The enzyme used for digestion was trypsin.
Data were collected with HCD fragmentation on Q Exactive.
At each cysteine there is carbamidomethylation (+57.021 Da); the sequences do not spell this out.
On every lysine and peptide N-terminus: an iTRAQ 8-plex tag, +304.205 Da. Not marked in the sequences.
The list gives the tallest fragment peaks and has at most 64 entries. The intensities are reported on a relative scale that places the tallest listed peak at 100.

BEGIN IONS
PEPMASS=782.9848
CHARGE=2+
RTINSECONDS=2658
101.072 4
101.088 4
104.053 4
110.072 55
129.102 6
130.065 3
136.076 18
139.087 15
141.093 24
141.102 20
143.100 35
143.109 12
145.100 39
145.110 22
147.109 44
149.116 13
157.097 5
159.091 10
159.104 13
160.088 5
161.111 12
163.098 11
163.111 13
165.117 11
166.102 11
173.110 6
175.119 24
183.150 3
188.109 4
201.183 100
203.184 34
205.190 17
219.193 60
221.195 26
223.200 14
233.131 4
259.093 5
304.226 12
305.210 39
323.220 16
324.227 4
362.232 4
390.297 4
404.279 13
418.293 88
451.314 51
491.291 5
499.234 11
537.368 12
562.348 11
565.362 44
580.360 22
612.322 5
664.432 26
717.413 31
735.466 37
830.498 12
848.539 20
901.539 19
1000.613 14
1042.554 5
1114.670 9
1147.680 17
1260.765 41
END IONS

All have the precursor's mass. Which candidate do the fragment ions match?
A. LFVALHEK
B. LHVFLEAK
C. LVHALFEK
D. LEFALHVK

A fits best. For the b and y ions, the match counts are 13 for A, 4 for B, 5 for C and 4 for D.

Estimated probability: 99%
Assigned peaks: 418.293 [b1+], 110.072 [Imm-H], 451.314 [y1+], 565.362 [b2+], 305.210 [cleaved tag], 735.466 [b4+], 717.413 [y3+], 664.432 [b3+], 580.360 [y2+], 848.539 [b5+], 901.539 [y5+], 1147.680 [y7+], 1000.613 [y6+], 830.498 [y4+], 537.368 [a2+], 562.348 [y2-H2O+], 1114.670 [b7+], 390.297 [a1+]